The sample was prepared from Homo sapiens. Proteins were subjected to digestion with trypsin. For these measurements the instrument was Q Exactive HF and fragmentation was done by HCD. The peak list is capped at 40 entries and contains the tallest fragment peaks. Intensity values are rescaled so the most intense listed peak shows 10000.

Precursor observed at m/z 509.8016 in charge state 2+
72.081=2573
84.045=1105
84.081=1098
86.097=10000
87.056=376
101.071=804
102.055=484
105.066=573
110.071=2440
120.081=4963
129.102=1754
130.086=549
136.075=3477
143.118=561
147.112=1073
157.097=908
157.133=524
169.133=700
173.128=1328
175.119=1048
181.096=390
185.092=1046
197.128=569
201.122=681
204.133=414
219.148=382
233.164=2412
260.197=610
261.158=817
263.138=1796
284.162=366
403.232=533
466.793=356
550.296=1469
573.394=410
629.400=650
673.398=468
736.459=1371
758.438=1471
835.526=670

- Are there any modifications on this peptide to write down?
  No reportable modification.

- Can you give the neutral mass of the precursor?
  Take the m/z, subtract 1.00728, multiply what remains by 2, and you get 1017.589 Da.

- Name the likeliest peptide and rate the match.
  FLELQQLK, high

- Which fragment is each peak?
  147.112	y1 +K
260.197	y2 +L
629.400	y5 +LQQ
758.438	y6 +E
261.158	b2 +FL
129.102	y1-18
130.086	y1-17
233.164	a2
84.045	imm E-18
84.081	imm K-17
86.097	imm L/I
101.071	imm Q
102.055	imm E
120.081	imm F

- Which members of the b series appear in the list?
  b2.

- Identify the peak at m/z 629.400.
  m/z 629.400 represents y5, namely the last 5 residues (LQQLK), charge 1+.